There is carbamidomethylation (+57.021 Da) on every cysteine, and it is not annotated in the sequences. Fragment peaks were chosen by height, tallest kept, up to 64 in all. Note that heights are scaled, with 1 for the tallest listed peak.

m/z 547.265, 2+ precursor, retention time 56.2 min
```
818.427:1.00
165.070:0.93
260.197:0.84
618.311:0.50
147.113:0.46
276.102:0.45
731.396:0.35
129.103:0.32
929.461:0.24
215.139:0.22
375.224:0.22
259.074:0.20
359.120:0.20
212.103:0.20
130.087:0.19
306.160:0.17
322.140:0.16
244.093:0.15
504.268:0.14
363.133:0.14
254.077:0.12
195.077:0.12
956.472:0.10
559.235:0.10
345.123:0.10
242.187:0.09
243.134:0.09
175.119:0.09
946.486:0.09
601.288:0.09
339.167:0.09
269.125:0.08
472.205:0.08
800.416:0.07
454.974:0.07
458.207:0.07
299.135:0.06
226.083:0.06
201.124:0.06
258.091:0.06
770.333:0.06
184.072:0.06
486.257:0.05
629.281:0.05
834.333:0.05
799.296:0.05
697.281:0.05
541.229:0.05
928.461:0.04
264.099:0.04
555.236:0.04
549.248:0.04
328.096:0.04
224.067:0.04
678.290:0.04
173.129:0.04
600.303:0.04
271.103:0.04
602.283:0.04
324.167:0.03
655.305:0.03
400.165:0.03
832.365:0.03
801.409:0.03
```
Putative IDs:
#1 M[Oxidation]QSINEDLK (confidence 99%)
Monoisotopic mass: 1092.5121 Da | Explained intensity: 68% | Observed mass: 1092.515 Da | Order not fixed by the main ion series: none
Matched peaks:
mz,ion
818.427,y(7)
260.197,y(2)
618.311,y(5)
147.113,y(1)
276.102,b(2)
731.396,y(6)
129.103,y(1)-H2O
929.461,y(8)-NH3
375.224,y(3)
259.074,b(2)-NH3
359.120,NED internal
212.103,b(2)-CH4SO
130.087,y(1)-NH3
244.093,NE internal
504.268,y(4)
363.133,b(3)
345.123,b(3)-H2O
242.187,y(2)-H2O
946.486,y(8)
601.288,y(5)-NH3
472.205,INED internal
800.416,y(7)-H2O
458.207,b(4)-H2O
299.135,b(3)-CH4SO
226.083,NE-H2O internal
201.124,SI internal
258.091,b(2)-H2O
770.333,b(7)-CH4SO
486.257,y(4)-H2O
834.333,b(7)
173.129,SI-CO internal
600.303,y(5)-H2O
655.305,b(6)-CH4SO

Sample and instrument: The sample under study is from Homo sapiens. The sample: strain: HEK293T; material: cells; method: Q Exactive, data-dependent MS/MS. The peptides result from digestion with trypsin. The method of fragmentation was HCD.